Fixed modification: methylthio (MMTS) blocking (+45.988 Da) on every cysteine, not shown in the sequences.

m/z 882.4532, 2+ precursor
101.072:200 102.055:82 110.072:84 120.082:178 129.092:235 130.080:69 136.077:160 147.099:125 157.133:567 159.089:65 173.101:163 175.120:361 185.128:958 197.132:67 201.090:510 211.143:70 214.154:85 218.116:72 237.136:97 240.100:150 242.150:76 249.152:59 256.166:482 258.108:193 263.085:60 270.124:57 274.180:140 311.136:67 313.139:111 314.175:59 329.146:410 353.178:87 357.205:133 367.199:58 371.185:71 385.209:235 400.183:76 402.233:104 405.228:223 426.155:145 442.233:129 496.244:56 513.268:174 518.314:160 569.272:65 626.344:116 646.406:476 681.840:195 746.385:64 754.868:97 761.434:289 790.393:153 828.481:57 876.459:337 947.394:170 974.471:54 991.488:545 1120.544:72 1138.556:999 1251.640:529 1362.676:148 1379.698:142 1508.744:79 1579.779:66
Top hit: ALAEQLFDDDKLMVR
ID confidence: 99%
Elemental formula: C77H126N20O25S
Calculated monoisotopic mass: 1762.8924 Da
Error: -0.3 ppm
Bond coverage: 12 of 14
Peak assignments: y1 = 175.120; y3 = 405.228; y4 = 518.314; y5 = 646.406; y6 = 761.434; y7 = 876.459; y8 = 991.488; y8++ = 496.244; y9 = 1138.556; y10 = 1251.640; y11 = 1379.698; y12 = 1508.744; y12++ = 754.868; y13 = 1579.779; y13++ = 790.393; b2 = 185.128; b3 = 256.166; b4 = 385.209; b5 = 513.268; y9-H2O = 1120.544; y11-NH3 = 1362.676; y11-NH3++ = 681.840; b4-H2O = 367.199; a2 = 157.133; internal-QL-CO = 214.154; internal-EQ-H2O = 240.100; internal-QL = 242.150; internal-EQ = 258.108; internal-AEQ-H2O = 311.136; internal-AEQ = 329.146; internal-LAEQ = 442.233; imm Q = 101.072; imm E = 102.055; imm F = 120.082

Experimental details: Sampled organism(s): Solanum tuberosum. Sample conditions: material: tuber tissue. The proteins were cleaved with trypsin. Tandem mass spectra were obtained on Q Exactive.